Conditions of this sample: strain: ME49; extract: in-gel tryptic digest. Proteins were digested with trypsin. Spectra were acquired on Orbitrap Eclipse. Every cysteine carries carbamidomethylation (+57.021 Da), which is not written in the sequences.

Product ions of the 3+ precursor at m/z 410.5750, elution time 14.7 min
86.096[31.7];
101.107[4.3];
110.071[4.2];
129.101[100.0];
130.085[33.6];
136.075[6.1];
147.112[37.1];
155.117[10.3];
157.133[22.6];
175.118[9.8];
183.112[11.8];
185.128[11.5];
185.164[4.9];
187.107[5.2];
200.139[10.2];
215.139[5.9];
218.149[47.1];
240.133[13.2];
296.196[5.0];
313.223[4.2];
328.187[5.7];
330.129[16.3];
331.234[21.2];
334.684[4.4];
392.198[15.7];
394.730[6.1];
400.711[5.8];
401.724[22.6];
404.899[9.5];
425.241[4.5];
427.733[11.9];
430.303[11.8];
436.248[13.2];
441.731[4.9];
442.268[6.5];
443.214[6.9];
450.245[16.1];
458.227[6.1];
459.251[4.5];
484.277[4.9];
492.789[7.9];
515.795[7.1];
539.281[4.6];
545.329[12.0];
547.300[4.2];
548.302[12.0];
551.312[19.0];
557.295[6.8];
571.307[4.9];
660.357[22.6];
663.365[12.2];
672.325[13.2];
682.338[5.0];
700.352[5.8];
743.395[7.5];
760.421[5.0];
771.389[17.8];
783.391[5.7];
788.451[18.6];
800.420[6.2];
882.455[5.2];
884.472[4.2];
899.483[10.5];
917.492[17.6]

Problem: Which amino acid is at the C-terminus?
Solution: Lysine (K).

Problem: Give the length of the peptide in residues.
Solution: 11 residues in total.

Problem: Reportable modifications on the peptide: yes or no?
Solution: No reportable modification.

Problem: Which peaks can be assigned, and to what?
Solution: 86.096: immonium L/I, 101.107: a1, 129.101: y1-H2O, 130.085: y1-NH3, 147.112: y1, 157.133: internal AL-CO, 183.112: b2-NH3, 185.128: internal AL, 200.139: b2, 218.149: y2, 296.196: b3-NH3, 313.223: b3, 328.187: internal DVI, 330.129: internal DDV, 331.234: y3, 334.684: b6-NH3 2+, 392.198: b7-NH3 2+, 394.730: y7 2+, 400.711: b7 2+, 404.899: precursor-NH3 3+, 425.241: b4-NH3, 430.303: y4, 441.731: b8-NH3 2+, 442.268: b4, 443.214: internal DDVI, 450.245: b8 2+, 458.227: internal KDDV, 459.251: y8 2+, 515.795: y9 2+, 545.329: y5, 551.312: y10 2+, 660.357: y6, 783.391: b7-NH3, 788.451: y7, 800.420: b7, 882.455: b8-NH3, 899.483: b8, 917.492: y8

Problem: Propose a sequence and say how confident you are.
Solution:
* KALEKDDVIAK (prob. 99%)

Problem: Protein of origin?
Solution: Ribosomal protein RPL14 (RPL14, A0A125YYV8), residues 100 to 110.

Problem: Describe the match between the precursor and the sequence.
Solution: The m/z should be 410.5748 in theory, so the error is +0.4 ppm.